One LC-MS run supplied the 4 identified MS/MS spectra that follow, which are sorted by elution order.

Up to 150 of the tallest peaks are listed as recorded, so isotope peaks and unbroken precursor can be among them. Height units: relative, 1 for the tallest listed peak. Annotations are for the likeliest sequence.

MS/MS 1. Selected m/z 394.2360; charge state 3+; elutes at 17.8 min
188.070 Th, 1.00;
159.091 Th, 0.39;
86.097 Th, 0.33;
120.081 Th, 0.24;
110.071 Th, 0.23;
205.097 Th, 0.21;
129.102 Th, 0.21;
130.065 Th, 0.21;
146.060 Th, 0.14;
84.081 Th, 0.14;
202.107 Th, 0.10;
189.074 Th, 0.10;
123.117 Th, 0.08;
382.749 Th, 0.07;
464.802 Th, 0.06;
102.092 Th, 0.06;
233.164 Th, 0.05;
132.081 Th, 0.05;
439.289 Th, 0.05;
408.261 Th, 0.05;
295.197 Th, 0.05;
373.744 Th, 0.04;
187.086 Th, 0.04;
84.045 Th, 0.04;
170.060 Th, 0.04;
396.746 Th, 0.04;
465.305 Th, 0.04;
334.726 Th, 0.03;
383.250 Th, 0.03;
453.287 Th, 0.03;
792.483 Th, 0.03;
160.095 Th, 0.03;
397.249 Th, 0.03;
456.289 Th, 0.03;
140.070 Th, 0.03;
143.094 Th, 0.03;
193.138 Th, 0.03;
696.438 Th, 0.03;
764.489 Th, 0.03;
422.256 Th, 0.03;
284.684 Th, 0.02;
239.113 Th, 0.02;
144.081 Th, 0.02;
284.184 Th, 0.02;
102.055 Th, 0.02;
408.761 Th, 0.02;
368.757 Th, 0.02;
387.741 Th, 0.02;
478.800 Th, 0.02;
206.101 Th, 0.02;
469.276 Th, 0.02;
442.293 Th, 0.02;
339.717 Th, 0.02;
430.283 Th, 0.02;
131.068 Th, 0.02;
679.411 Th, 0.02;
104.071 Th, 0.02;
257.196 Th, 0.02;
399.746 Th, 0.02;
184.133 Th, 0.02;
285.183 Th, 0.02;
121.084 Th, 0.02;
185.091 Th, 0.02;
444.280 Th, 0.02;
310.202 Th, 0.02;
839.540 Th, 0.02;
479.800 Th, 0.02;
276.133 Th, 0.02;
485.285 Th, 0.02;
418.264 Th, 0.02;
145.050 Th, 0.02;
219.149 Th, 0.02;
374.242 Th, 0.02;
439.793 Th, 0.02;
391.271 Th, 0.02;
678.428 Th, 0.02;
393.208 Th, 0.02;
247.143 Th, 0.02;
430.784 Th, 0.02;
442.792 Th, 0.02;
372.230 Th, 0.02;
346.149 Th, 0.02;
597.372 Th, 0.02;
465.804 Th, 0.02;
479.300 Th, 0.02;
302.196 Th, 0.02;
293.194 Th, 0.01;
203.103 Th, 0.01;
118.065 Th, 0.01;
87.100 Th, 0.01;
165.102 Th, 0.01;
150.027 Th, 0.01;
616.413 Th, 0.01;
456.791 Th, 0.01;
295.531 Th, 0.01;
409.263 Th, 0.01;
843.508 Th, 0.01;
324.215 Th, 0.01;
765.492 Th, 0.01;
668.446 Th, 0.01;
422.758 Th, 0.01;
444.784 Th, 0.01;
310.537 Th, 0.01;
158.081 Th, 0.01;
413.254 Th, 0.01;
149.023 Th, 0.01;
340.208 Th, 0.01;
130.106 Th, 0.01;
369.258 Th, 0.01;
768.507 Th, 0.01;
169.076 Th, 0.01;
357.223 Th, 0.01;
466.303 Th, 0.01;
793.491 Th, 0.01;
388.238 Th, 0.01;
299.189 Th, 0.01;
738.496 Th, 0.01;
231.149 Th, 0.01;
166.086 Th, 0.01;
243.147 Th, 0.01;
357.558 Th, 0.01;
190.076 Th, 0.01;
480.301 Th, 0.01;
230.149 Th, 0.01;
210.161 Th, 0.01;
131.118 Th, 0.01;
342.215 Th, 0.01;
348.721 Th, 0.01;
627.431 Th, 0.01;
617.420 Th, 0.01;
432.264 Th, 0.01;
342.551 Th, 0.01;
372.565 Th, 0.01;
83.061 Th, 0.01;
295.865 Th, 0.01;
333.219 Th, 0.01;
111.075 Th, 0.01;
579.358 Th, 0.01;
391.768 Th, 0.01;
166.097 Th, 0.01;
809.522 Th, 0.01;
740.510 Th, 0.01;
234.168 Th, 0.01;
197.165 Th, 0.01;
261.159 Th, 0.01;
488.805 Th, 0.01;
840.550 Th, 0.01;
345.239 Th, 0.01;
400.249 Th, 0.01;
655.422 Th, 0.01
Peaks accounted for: imm. W at 159.09, imm. L/I at 86.10, imm. H at 110.07, y(1) at 205.10, imm. K-17 at 84.08, y(1)-18 at 187.09, b(7)^2 at 396.75, b(8)^2 at 453.29, b(7) at 792.48, imm. W isotope at 160.10, b(7)^2 isotope at 397.25, a(7) at 764.49, b(2) at 239.11, b(7)-18^2 at 387.74, y(1) isotope at 206.10, b(8)-18^2 at 444.28, y(2) at 276.13, imm. L/I isotope at 87.10, a(7) isotope at 765.49, b(8)-18^2 isotope at 444.78, b(7) isotope at 793.49, imm. H isotope at 111.08, b(9)^2 at 488.81
Best candidate: HTKRVGIIAW
Assignment confidence: very strong, 99%
Mods: none | Chemical formula: C55H89N17O12 | Precursor error: -1.3 ppm | Share of listed intensity explained: 28% | Cleavages seen: 4 of 9 | Neutral mass: 1179.686 Da

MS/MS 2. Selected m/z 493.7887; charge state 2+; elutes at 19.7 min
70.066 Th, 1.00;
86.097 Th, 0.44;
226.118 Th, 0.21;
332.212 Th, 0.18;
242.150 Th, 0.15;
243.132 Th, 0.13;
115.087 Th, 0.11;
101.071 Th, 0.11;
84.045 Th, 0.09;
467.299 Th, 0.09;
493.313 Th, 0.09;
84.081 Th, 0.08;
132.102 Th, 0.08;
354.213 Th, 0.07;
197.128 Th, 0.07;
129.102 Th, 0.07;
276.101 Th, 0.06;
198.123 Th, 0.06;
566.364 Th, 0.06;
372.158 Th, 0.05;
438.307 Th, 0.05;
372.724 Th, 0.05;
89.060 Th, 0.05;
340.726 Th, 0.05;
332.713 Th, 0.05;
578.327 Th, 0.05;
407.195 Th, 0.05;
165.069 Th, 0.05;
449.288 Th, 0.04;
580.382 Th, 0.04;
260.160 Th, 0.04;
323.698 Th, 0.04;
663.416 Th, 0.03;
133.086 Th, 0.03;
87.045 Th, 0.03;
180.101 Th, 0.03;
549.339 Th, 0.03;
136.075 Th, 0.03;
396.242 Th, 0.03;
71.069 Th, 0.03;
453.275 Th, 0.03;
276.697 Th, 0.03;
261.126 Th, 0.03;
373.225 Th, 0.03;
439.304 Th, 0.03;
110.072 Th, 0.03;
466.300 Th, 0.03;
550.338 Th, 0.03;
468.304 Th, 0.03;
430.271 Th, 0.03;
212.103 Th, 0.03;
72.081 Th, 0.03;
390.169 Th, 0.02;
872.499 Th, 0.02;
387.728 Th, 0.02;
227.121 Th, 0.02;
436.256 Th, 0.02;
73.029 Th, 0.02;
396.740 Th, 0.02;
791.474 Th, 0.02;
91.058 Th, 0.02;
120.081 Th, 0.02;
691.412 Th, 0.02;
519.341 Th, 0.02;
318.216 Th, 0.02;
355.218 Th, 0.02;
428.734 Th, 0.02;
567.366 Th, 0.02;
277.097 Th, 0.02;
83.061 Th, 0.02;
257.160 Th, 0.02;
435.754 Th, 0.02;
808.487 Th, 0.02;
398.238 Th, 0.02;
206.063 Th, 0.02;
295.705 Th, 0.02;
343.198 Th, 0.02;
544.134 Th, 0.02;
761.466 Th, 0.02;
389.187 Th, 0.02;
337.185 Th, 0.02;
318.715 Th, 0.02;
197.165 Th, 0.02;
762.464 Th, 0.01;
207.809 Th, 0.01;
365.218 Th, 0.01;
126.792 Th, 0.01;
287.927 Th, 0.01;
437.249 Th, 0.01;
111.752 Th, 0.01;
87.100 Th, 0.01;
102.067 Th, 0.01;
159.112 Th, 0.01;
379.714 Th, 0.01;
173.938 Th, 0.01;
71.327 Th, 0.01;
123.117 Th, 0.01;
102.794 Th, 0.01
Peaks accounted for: imm. P at 70.07, imm. L/I at 86.10, b(2) at 226.12, y(2)-18 at 242.15, y(2)-17 at 243.13, imm. Q at 101.07, imm. Q-17 at 84.05, b(4) at 467.30, imm. K-17 at 84.08, y(1) at 132.10, b(3) at 354.21, int(M[Oxidation]Q) at 276.10, a(2) at 198.12, y(6)-17^2 at 372.72, y(3) at 407.20, b(4)-18 at 449.29, b(5) at 580.38, y(2) at 260.16, b(6)-64 at 663.42, imm. P isotope at 71.07, int(IM[Oxidation]) at 261.13, y(6)-17^2 isotope at 373.23, a(4) at 439.30, b(4) isotope at 468.30, y(3)-17 at 390.17, b(2) isotope at 227.12, b(7)-64 at 791.47, b(3) isotope at 355.22, int(QK) at 257.16, y(3)-64 at 343.20, y(3)-18 at 389.19, b(3)-17 at 337.19, imm. L/I isotope at 87.10
Best candidate: PQKLIM[Oxidation]QL
Assignment confidence: very strong, 99%
Mods: oxidation on M6 | Chemical formula: C44H79N11O12S | Precursor error: -0.2 ppm | Share of listed intensity explained: 61% | Cleavages seen: 6 of 7 | Neutral mass: 985.563 Da

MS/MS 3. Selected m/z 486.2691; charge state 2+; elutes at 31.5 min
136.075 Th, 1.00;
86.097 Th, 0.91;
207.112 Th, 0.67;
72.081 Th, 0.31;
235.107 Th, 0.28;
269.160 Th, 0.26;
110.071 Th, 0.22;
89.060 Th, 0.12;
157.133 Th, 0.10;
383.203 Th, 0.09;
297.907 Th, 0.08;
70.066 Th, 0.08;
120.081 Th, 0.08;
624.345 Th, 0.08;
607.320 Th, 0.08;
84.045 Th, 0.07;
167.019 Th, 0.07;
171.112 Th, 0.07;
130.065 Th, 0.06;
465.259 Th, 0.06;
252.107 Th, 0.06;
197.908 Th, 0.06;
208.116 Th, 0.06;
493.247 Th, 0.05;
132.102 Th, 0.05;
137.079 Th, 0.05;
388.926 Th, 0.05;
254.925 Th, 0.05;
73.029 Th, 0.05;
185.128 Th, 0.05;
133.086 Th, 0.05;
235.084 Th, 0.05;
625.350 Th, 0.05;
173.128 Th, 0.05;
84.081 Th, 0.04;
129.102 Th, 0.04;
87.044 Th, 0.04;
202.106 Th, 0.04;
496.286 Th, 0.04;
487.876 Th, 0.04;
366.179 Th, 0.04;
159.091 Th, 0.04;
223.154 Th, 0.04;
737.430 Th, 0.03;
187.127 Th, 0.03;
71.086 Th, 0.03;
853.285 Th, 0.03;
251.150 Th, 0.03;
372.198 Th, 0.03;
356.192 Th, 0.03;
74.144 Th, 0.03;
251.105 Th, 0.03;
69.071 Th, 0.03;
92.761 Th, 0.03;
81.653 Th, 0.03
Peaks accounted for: imm. Y at 136.08, imm. L/I at 86.10, a(2) at 207.11, b(2) at 235.11, y(2) at 269.16, imm. H at 110.07, int(AL-28) at 157.13, y(3) at 383.20, y(6) at 624.35, y(6)-17 at 607.32, int(LG) at 171.11, int(NH) at 252.11, a(2) isotope at 208.12, y(1) at 132.10, imm. Y isotope at 137.08, int(AL) at 185.13, y(6) isotope at 625.35, y(4) at 496.29, y(3)-17 at 366.18, y(7) at 737.43, y(2)-18 at 251.15, int(GALN) at 356.19
Best candidate: YALGALNHL
Assignment confidence: very strong, 99%
Mods: none | Chemical formula: C45H70N12O12 | Precursor error: +0.0 ppm | Share of listed intensity explained: 69% | Cleavages seen: 6 of 8 | Neutral mass: 970.524 Da

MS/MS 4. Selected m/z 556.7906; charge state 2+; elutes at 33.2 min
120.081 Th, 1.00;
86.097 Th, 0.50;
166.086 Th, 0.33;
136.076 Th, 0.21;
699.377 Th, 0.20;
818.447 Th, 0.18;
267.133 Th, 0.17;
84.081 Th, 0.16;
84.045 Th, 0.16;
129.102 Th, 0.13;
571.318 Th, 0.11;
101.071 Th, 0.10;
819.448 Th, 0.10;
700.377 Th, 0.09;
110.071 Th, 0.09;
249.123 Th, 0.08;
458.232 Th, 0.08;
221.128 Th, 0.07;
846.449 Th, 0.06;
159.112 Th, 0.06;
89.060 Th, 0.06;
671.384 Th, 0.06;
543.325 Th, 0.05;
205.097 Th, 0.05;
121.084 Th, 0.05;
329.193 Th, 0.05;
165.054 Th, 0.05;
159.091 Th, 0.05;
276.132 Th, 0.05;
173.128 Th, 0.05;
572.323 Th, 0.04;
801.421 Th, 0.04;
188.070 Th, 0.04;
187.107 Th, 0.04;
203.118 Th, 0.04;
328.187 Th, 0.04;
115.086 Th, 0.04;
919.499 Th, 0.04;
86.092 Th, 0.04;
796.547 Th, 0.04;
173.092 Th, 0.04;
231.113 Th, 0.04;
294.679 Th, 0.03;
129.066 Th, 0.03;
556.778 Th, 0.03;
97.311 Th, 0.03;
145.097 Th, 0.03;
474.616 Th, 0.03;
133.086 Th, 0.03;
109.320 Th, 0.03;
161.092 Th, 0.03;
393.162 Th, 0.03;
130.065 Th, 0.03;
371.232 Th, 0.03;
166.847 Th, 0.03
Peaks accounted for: imm. F at 120.08, imm. L/I at 86.10, y(1) at 166.09, b(6) at 699.38, a(7) at 818.45, y(2) at 267.13, imm. E-18 at 84.05, b(5) at 571.32, imm. Q at 101.07, a(7) isotope at 819.45, b(6) isotope at 700.38, y(2)-18 at 249.12, b(7) at 846.45, a(6) at 671.38, a(5) at 543.33, imm. F isotope at 121.08, b(3) at 329.19, int(QF) at 276.13, b(5) isotope at 572.32, b(2) at 173.09, a(2) at 145.10
Best candidate: ATRLEQFTF
Assignment confidence: very strong, 99%
Mods: none | Chemical formula: C51H77N13O15 | Precursor error: +0.4 ppm | Share of listed intensity explained: 66% | Cleavages seen: 6 of 8 | Neutral mass: 1111.567 Da

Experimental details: The sample was taken from Homo sapiens. Tissue pulverised and lysed; HLA class I complexes immunopurified with W6/32 antibody on Protein G; peptides eluted in 10% acetic acid; offline RP-HPLC into 11 pooled fractions; nano LC-MS/MS on Q Exactive, label-free. Conditions of this sample: material: kidney tumour tissue; clinical group: renal cell carcinoma; extract: HLA class I immunopeptides (W6/32 immunoprecipitation); fraction: 5. The peptides were analyzed without enzymatic digestion. Spectra were acquired on Q Exactive HF.